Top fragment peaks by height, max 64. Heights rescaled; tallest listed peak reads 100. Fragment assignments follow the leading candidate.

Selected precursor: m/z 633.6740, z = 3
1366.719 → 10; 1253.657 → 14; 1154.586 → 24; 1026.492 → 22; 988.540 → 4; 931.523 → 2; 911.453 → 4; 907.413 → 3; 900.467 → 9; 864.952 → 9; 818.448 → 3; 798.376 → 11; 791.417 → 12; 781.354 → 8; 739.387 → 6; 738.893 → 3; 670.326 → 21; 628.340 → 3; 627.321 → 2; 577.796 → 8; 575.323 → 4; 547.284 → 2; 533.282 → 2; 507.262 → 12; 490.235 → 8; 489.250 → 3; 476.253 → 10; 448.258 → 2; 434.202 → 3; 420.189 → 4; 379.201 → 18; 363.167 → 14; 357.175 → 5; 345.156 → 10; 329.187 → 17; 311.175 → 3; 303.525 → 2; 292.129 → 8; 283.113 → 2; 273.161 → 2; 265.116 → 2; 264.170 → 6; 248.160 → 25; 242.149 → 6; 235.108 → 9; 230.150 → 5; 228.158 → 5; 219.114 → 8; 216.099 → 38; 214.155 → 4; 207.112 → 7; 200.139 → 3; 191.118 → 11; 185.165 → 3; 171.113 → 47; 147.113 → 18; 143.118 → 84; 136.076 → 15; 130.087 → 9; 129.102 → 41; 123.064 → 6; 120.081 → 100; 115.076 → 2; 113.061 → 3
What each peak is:
147.113  y1 +K
248.160  y2 +T
379.201  y3 +M
507.262  y4 +Q
670.326  y5 +Y
798.376  y6 +Q
911.453  y7 +I
1026.492  y8 +D
1154.586  y9 +K
577.796  y9²⁺
1253.657  y10 +V
627.321  y10²⁺
1366.719  y11 +L
791.417  y13²⁺ +SQ
864.952  y14²⁺ +F
900.467  y15²⁺ +A
171.113  b2 +VA
533.282  b5 +FSQ
988.540  b9
129.102  y1-H2O
130.087  y1-NH3
230.150  y2-H2O
489.250  y4-H2O
490.235  y4-NH3
781.354  y6-NH3
738.893  y12-H2O²⁺
739.387  y12-NH3²⁺
628.340  b6-H2O
143.118  a2
191.118  internal AF-CO
207.112  internal FS-CO
214.155  internal QL-CO
216.099  internal SQ
219.114  internal AF
235.108  internal FS
242.149  internal QL
292.129  internal QY
345.156  internal FSQ-H2O
357.175  internal DIQ
363.167  internal FSQ
420.189  internal QYQ
434.202  internal AFSQ
476.253  internal FSQL
120.081  immonium F
136.076  immonium Y
Call: VAFSQLVKDIQYQMTK (confidence 0.99)
Modifications: none
Molecular formula: C86H139N21O25S
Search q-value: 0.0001
From protein: DNA-directed RNA polymerase subunit beta (PF1564, Q8U0M3)
Protein's organism: Pyrococcus furiosus
Observed mass: 1898.000 Da

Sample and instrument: The sample was obtained from Pyrococcus furiosus. His-tag pulldown on MagneHis beads from lysed cells, acetone precipitation, SDS-PAGE with 23 gel slices, in-gel trypsin digestion, C18 nanoLC, Q Exactive HF DDA Top30; Mascot-merged results per lane. Sample details: material: His-tag affinity eluate from cell lysate; genotype: His-tagged rpoD (RNA polymerase subunit D); treatment: pulldown bait: His-tagged RNA polymerase; time: 12 hours growth; medium: half-strength SME with yeast extract, peptone, pyruvate; setting: 95 °C, anaerobic. The protease used was trypsin. The measurements were made on Q Exactive HF.